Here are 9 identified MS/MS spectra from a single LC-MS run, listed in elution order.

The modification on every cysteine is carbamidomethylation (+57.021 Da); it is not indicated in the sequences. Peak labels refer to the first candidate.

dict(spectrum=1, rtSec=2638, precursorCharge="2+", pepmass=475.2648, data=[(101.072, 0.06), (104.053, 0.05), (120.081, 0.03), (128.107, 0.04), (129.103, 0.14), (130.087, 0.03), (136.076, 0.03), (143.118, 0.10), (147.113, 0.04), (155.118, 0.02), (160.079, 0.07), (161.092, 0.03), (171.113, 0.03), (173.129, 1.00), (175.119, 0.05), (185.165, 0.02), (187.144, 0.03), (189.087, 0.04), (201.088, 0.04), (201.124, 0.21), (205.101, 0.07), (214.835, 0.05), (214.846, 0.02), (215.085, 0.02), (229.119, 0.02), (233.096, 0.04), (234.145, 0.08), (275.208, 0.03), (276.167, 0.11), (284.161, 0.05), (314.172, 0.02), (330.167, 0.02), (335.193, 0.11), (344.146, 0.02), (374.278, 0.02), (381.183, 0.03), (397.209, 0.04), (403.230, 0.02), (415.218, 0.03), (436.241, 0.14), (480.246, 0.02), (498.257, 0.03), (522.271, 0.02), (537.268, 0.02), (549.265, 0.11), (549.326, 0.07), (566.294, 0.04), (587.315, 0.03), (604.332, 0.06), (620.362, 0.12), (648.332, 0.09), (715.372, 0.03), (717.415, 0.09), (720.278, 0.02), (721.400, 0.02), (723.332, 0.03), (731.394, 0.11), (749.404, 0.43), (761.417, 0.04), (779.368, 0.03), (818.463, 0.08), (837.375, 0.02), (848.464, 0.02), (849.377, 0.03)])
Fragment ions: 147.113 = y1, 234.145 = y2, 335.193 = y3, 436.241 = y4, 549.326 = y5, 620.362 = y6, 749.404 = y7, 201.124 = b2, 330.167 = b3, 129.103 = y1-H2O, 130.087 = y1-NH3, 731.394 = y7-H2O, 173.129 = a2, 161.092 = int TS-CO, 189.087 = int TS, 201.088 = int EA, 229.119 = int VE, 314.172 = int EAL, 415.218 = int EALT
Top candidate: TVEALTTSK
Posterior probability: 99%
Competing matches: -

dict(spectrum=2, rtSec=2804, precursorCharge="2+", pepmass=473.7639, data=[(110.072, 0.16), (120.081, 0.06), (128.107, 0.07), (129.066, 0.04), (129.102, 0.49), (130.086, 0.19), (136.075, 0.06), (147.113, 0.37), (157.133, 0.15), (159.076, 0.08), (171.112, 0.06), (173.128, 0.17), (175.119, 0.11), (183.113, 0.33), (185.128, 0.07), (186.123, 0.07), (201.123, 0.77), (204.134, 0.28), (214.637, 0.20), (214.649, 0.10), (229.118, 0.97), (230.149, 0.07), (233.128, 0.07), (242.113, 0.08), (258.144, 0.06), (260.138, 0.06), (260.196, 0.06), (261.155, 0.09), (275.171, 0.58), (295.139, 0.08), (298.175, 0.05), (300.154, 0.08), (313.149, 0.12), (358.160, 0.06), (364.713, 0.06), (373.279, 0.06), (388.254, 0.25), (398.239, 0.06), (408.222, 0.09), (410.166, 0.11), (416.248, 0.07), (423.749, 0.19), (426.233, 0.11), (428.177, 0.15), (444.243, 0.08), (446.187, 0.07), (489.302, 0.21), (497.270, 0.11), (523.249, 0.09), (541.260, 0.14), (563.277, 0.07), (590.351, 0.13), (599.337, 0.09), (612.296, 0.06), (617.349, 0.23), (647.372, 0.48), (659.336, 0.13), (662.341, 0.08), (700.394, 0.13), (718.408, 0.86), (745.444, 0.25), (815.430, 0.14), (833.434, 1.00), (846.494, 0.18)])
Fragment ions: 147.113 = y1, 204.134 = y2, 275.171 = y3, 388.254 = y4, 489.302 = y5, 590.351 = y6, 647.372 = y7, 718.408 = y8, 833.434 = y9, 229.118 = b2, 300.154 = b3, 129.102 = y1-H2O, 130.086 = y1-NH3, 186.123 = y2-H2O, 258.144 = y3-NH3, 700.394 = y8-H2O, 815.430 = y9-H2O, 541.260 = b6-H2O, 201.123 = a2, 129.066 = int AG, 157.133 = int IA-CO, 159.076 = int GT, 185.128 = int IA
Top candidate: IDAGTTIAGK
Posterior probability: 99%
Competing matches: -

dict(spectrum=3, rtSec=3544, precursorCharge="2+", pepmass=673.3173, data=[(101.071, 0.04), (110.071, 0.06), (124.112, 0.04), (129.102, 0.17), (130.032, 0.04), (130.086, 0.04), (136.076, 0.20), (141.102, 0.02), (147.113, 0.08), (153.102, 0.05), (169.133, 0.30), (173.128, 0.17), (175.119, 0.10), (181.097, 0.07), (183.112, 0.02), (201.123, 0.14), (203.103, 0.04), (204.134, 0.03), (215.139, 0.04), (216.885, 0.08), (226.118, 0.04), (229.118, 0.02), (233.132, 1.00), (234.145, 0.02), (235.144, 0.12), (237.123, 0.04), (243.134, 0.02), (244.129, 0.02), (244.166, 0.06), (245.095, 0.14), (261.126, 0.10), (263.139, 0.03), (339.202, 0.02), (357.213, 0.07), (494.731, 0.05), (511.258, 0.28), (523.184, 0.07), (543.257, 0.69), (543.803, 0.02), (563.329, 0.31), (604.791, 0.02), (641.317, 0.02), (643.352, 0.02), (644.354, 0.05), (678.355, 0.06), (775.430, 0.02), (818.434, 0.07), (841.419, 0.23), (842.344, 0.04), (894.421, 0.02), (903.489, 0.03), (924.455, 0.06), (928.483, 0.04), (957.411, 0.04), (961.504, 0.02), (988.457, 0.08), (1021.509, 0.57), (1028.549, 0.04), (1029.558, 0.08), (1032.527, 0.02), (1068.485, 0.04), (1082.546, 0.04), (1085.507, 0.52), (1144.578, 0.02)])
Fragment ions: 147.113 = y1, 244.166 = y2, 563.329 = y4, 678.355 = y5, 841.419 = y6, 988.457 = y7, 494.731 = y7²⁺, 1085.507 = y8, 543.257 = y8²⁺, 261.126 = b2, 129.102 = y1-H2O, 130.086 = y1-NH3, 924.455 = y7-CH4SO, 1021.509 = y8-CH4SO, 1068.485 = y8-NH3, 511.258 = y8-CH4SO²⁺, 233.132 = a2, 641.317 = prec-CH4SO²⁺, 245.095 = int PM[Oxidation], 523.184 = int PM[Oxidation]YD, 842.344 = int PM[Oxidation]YDYR, 136.076 = imm. Y
Top candidate: M[Oxidation]IPM[Oxidation]YDYRPK
Posterior probability: 99%
Competing matches: -

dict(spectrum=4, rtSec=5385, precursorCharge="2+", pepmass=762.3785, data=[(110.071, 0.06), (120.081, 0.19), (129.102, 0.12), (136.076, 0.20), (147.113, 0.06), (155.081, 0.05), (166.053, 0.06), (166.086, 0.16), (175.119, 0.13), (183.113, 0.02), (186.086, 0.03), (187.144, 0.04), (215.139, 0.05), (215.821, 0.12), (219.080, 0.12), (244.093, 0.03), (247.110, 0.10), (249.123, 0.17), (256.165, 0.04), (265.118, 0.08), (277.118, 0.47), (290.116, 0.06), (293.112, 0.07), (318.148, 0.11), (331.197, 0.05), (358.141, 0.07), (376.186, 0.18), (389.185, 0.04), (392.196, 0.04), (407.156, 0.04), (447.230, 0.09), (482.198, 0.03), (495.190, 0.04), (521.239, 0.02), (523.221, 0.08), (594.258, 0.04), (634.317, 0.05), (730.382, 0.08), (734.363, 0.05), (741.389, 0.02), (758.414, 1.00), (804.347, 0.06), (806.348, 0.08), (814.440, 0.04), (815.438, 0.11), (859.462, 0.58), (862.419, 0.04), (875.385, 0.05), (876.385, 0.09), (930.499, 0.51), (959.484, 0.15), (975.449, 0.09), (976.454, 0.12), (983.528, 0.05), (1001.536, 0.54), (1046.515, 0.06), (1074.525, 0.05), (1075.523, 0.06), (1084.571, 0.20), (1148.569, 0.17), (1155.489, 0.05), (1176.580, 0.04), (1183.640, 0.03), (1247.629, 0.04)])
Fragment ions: 175.119 = y1, 447.230 = y4, 758.414 = y7, 859.462 = y8, 930.499 = y9, 1001.536 = y10, 1148.569 = y11, 1247.629 = y12, 277.118 = b2, 376.186 = b3, 523.221 = b4, 594.258 = b5, 741.389 = y7-NH3, 983.528 = y10-H2O, 1084.571 = y11-CH4SO, 1183.640 = y12-CH4SO, 249.123 = a2, 730.382 = prec-CH4SO²⁺, 186.086 = int NA, 187.144 = int TL-CO, 215.139 = int TL, 219.080 = int M[Oxidation]A, 247.110 = int VM[Oxidation], 290.116 = int M[Oxidation]AA, 318.148 = int VM[Oxidation]A, 389.185 = int VM[Oxidation]AA, 120.081 = imm. F
Top candidate: FEVM[Oxidation]AATPTLSNAR
Posterior probability: 99%
Competing matches: -

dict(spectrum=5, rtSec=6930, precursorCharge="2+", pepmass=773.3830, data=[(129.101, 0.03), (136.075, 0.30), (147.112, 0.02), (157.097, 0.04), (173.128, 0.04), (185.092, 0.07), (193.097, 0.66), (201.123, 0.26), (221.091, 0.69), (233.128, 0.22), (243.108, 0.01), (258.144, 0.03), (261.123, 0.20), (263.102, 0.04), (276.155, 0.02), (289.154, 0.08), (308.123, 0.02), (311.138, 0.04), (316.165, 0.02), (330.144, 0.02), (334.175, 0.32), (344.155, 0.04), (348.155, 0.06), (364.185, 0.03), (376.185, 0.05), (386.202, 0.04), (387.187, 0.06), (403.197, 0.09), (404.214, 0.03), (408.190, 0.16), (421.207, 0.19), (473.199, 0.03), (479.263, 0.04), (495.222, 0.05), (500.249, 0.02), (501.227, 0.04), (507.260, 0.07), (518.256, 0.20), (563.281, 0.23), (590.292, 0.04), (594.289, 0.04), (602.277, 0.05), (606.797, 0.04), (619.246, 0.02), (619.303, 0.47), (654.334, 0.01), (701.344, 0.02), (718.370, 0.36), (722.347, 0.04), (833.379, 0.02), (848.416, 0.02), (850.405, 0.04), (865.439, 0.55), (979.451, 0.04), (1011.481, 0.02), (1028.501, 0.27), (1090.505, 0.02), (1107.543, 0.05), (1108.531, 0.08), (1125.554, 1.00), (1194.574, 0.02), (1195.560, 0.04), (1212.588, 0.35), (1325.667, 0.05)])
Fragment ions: 147.112 = y1, 276.155 = y2, 404.214 = y3, 619.303 = y5, 718.370 = y6, 865.439 = y7, 1125.554 = y9, 563.281 = y9²⁺, 1212.588 = y10, 606.797 = y10²⁺, 1325.667 = y11, 221.091 = b2, 334.175 = b3, 421.207 = b4, 518.256 = b5, 1028.501 = b9, 129.101 = y1-H2O, 258.144 = y2-H2O, 386.202 = y3-H2O, 387.187 = y3-NH3, 501.227 = y4-NH3, 602.277 = y5-NH3, 701.344 = y6-NH3, 848.416 = y7-NH3, 1011.481 = y8-NH3, 1107.543 = y9-H2O, 1108.531 = y9-NH3, 1194.574 = y10-H2O, 1195.560 = y10-NH3, 654.334 = y11-H2O²⁺, 316.165 = b3-H2O, 403.197 = b4-H2O, 500.249 = b5-H2O, 193.097 = a2, 157.097 = int SP-CO, 173.128 = int LS-CO, 185.092 = int SP, 201.123 = int LS, 233.128 = int PY-CO, 243.108 = int NQ, 261.123 = int PY, 311.138 = int YF, 330.144 = int SPY-H2O, 344.155 = int TNQ, 348.155 = int SPY, 364.185 = int YLS, 408.190 = int PYF, 473.199 = int TNQE, 495.222 = int SPYF, 507.260 = int PYFV, 722.347 = int PYFVTN, 136.075 = imm. Y
Top candidate: GYLSPYFVTNQEK
Posterior probability: 99%
Competing matches: -

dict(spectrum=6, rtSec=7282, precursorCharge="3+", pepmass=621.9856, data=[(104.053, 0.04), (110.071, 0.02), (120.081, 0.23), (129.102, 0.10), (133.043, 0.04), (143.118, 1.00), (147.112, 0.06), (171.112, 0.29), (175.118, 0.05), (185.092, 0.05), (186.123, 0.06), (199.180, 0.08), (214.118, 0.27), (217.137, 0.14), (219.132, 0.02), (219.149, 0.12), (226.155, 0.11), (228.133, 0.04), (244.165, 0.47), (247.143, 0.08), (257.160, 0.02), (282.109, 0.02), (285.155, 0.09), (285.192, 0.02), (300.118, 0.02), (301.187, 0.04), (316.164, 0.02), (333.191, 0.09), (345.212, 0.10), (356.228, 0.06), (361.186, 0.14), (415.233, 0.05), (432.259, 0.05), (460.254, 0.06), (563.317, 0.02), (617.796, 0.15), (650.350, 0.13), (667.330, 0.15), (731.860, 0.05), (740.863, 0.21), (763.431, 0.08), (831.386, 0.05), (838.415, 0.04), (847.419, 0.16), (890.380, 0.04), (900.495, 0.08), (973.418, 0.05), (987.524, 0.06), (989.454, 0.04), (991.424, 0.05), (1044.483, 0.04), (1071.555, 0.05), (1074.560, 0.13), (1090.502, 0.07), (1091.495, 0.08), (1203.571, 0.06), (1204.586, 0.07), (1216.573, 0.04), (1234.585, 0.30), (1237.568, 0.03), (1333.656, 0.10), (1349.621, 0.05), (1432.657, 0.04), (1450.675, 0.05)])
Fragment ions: 147.112 = y1, 244.165 = y2, 345.212 = y3, 563.317 = y5, 650.350 = y6, 763.431 = y7, 900.495 = y8, 987.524 = y9, 1074.560 = y10, 1234.585 = y11, 617.796 = y11²⁺, 1333.656 = y12, 667.330 = y12²⁺, 740.863 = y13²⁺, 847.419 = y16²⁺, 171.112 = b2, 228.133 = b3, 285.155 = b4, 129.102 = y1-H2O, 226.155 = y2-H2O, 1216.573 = y11-H2O, 731.860 = y13-H2O²⁺, 838.415 = y16-H2O²⁺, 143.118 = a2, 257.160 = a4, 214.118 = int VGG, 219.149 = int VF-CO, 247.143 = int VF, 361.186 = int GGVF, 110.071 = imm. H, 120.081 = imm. F, 133.043 = imm. C(cam)
Top candidate: AVGGVFVCSSHLSAFTPK
Posterior probability: 99%
Competing matches: -

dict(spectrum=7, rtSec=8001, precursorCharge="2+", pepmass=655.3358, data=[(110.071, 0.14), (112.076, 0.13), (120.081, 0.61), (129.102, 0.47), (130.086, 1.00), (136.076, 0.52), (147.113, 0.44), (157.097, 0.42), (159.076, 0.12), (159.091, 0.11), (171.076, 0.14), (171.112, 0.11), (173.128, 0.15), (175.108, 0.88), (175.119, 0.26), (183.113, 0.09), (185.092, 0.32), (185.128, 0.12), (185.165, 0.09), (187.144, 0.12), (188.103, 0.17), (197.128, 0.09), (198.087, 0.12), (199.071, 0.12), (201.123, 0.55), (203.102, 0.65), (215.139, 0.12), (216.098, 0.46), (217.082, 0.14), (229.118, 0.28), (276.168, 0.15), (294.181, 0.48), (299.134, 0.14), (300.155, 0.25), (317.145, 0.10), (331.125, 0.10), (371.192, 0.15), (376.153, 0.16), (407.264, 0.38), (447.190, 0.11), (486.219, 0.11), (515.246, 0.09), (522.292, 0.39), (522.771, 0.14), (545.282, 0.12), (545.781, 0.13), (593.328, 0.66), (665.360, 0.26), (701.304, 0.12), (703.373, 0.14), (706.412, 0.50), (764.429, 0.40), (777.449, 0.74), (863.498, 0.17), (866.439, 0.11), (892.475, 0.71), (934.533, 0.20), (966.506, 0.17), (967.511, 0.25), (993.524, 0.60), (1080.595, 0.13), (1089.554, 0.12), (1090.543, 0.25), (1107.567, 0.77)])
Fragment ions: 147.113 = y1, 294.181 = y2, 407.264 = y3, 522.292 = y4, 593.328 = y5, 706.412 = y6, 777.449 = y7, 892.475 = y8, 993.524 = y9, 1107.567 = y10, 203.102 = b2, 317.145 = b3, 129.102 = y1-H2O, 130.086 = y1-NH3, 276.168 = y2-H2O, 1089.554 = y10-H2O, 1090.543 = y10-NH3, 545.282 = y10-H2O²⁺, 185.092 = b2-H2O, 299.134 = b3-H2O, 175.108 = a2, 185.128 = int AL, 188.103 = int TN-CO, 198.087 = int TN-H2O, 199.071 = int TD-H2O, 201.123 = int DL-CO, 216.098 = int TN, 217.082 = int TD, 229.118 = int DL, 300.155 = int DAL, 331.125 = int NTD, 371.192 = int DALA, 120.081 = imm. F, 545.781 = y10-H2O²⁺ iso1
Top candidate: TTNTDALADLFK
Posterior probability: 99%
Competing matches: -

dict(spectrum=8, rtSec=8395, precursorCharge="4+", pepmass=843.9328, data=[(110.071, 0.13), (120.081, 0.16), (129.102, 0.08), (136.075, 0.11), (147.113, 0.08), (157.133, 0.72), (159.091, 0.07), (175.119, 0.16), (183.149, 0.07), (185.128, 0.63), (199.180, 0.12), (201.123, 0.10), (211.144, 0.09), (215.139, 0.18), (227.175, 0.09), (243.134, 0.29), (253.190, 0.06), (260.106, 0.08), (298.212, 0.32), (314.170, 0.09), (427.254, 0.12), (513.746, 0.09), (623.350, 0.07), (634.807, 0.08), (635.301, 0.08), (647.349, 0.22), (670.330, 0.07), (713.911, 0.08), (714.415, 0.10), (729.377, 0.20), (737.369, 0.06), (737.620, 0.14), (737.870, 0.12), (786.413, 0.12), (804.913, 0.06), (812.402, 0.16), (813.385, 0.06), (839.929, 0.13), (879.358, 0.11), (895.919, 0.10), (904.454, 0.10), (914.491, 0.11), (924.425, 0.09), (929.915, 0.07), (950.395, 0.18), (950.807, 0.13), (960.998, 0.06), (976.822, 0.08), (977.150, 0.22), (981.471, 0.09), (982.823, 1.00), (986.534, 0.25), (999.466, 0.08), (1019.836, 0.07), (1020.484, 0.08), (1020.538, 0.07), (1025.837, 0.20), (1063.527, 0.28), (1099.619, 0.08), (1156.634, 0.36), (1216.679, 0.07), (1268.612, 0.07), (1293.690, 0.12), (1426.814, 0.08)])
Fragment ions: 175.119 = y1, 623.350 = y5, 786.413 = y6, 986.534 = y8, 1099.619 = y9, 1156.634 = y10, 1293.690 = y11, 647.349 = y11²⁺, 839.929 = y15²⁺, 904.454 = y16²⁺, 960.998 = y17²⁺, 982.823 = y27³⁺, 1025.837 = y28³⁺, 1063.527 = y29³⁺, 185.128 = b2, 298.212 = b3, 427.254 = b4, 157.133 = a2, 199.180 = int II-CO, 201.123 = int SI, 215.139 = int IE-CO, 227.175 = int II, 243.134 = int IE, 314.170 = int IEA, 110.071 = imm. H, 120.081 = imm. F, 136.075 = imm. Y
Top candidate: AIIEPGGSIRDDEVIEAANEHGISLYFTTVR
Posterior probability: 90%
Competing matches: -

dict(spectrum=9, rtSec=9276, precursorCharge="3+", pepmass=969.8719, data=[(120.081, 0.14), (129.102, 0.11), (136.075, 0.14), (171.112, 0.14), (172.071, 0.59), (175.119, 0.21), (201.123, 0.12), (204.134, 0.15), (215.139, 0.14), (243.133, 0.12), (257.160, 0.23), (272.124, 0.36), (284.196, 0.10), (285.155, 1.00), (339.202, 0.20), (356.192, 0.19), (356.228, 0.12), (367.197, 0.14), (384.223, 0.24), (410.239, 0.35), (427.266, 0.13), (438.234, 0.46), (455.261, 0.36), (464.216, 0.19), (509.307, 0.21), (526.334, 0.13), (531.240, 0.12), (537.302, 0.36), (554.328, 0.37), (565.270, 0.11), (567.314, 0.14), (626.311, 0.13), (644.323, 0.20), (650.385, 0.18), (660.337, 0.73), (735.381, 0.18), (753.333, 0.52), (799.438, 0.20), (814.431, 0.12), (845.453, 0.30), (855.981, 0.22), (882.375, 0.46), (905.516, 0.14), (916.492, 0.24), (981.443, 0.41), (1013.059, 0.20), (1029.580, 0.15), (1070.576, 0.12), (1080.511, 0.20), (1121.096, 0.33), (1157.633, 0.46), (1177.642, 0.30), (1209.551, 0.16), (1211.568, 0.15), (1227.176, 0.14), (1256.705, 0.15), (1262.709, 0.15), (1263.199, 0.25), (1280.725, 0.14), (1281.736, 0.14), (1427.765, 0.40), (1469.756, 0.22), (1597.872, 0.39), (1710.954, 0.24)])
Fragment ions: 204.134 = y2, 464.216 = y4, 660.337 = y6, 845.453 = y8, 916.492 = y9, 1029.580 = y10, 1013.059 = y22²⁺, 1070.576 = y23²⁺, 1121.096 = y24²⁺, 1177.642 = y25²⁺, 1227.176 = y26²⁺, 172.071 = b2, 285.155 = b3, 384.223 = b4, 455.261 = b5, 554.328 = b6, 129.102 = y1-H2O, 367.197 = b4-NH3, 438.234 = b5-NH3, 537.302 = b6-NH3, 650.385 = b7-NH3, 257.160 = a3, 356.228 = a4, 427.266 = a5, 526.334 = a6, 171.112 = int VA, 215.139 = int IT, 284.196 = int LVA
Top candidate: GNLVAVITDGTAVLGLGNVGGLAGKPVMEGK
Posterior probability: 90%
Competing matches: -

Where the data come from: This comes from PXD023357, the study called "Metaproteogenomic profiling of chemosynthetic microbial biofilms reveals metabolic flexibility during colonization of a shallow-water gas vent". Recorded for this sample: organism: microbial mat metagenome (Epsilon- and Gammaproteobacteria); material: filamentous microbial biofilm; setting: shallow-water marine gas vent, about 3 m depth; extract: total protein, Laemmli buffer and urea, in-gel trypsin digest; method: label-free nanoLC-MS/MS, C18, Q Exactive HF, data-dependent acquisition. Peptides were generated by digestion with trypsin.